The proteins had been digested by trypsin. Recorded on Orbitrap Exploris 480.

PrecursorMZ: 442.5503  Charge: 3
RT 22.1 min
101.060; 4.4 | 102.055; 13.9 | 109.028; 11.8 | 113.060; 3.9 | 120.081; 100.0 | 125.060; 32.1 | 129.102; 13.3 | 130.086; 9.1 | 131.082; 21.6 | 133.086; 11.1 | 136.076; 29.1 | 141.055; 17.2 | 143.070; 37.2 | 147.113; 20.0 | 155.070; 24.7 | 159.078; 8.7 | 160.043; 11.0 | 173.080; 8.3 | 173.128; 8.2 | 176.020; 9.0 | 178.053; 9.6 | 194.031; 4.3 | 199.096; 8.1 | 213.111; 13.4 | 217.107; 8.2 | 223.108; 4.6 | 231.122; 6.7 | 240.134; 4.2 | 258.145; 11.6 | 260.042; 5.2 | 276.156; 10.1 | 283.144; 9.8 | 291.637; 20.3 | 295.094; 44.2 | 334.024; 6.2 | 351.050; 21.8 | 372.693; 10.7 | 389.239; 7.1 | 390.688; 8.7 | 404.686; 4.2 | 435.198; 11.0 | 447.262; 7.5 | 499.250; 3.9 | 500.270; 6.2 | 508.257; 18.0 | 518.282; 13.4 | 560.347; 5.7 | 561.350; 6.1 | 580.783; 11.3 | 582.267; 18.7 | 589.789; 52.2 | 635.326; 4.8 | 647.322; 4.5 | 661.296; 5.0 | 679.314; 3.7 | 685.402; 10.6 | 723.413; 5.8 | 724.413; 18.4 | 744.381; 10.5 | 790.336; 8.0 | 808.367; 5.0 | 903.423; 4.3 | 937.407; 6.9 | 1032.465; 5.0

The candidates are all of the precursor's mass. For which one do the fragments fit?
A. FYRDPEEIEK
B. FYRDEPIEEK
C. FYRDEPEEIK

A
Ion matches (b and y): 15 for A, 11 for B and 12 for C.

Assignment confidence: confident
Peaks accounted for: Imm-E (102.06), Imm-F (120.08), y_1-H2O (129.10), y_1-NH3 (130.09), Imm-Y (136.08), y_1 (147.11), y_2-H2O (258.15), y_2 (276.16), a_2 (283.14), b_4(2+) (291.64), y_6(2+) (372.69), y_3 (389.24), b_6(2+) (404.69), internal YRD (435.20), y_8-H2O(2+) (499.25), y_4-H2O (500.27), y_8(2+) (508.26), y_4 (518.28), y_9-H2O(2+) (580.78), b_4 (582.27), y_9(2+) (589.79), y_5 (647.32), b_5 (679.31), y_6 (744.38), b_6 (808.37), b_7 (937.41)